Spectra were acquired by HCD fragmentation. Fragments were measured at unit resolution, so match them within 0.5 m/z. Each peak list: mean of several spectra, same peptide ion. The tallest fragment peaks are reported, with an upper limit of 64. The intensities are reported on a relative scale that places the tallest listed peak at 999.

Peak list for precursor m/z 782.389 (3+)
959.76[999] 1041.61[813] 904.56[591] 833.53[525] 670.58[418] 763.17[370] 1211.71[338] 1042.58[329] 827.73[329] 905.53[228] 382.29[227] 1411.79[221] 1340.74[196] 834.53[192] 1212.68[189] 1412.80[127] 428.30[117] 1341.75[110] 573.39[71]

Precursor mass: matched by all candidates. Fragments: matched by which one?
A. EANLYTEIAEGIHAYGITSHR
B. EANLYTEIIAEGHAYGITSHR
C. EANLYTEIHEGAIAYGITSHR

A fits best.

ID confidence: 99%
Identified fragments: 670.58: y6, 833.53: y7, 904.56: y8, 1041.61: y9, 1211.71: y11, 1340.74: y12, 1411.79: y13, 763.17: y14^2+, 827.73: y15^2+, 959.76: y17^2+, 428.30: b4, 382.29: y3-NH3, 573.39: b5-H2O, 834.53: y7 13C, 905.53: y8 13C, 1042.58: y9 13C, 1212.68: y11 13C, 1341.75: y12 13C, 1412.80: y13 13C